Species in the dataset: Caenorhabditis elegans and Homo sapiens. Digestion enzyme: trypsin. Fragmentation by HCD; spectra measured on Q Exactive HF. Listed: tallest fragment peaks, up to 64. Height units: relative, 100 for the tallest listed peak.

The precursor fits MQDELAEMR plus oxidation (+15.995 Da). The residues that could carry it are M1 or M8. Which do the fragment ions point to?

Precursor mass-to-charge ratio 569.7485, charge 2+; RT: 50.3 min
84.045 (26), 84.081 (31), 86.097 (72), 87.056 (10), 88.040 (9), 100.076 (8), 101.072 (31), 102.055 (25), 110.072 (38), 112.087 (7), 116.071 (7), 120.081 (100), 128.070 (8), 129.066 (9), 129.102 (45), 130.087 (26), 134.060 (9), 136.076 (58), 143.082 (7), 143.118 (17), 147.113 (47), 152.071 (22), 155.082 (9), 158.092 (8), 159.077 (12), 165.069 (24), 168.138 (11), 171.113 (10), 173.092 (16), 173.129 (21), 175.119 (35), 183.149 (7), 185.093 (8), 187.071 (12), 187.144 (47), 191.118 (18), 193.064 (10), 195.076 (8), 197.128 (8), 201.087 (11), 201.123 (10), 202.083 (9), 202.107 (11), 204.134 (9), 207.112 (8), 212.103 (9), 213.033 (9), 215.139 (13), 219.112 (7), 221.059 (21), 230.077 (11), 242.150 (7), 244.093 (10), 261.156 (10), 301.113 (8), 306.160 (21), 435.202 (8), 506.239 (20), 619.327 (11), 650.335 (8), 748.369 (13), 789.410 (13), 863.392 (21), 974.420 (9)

Localization to M1 is in line with y2+ at 306.160, y4+ at 506.239 and y7+ at 863.392; localization to M8 is not. The modification is placed on M1, which gives M[Oxidation]QDELAEMR.

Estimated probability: 0.99
Interpreted peaks: 84.05 (imm(E-H2O)), 86.10 (imm(L/I)), 88.04 (imm(D)), 101.07 (imm(Q)), 102.06 (imm(E)), 112.09 (imm(R-NH3)), 158.09 (y1-NH3+), 175.12 (y1+), 212.10 (b2-CH4SO+), 306.16 (y2+), 435.20 (y3+), 506.24 (y4+), 619.33 (y5+), 748.37 (y6+), 863.39 (y7+), 974.42 (y8-NH3+)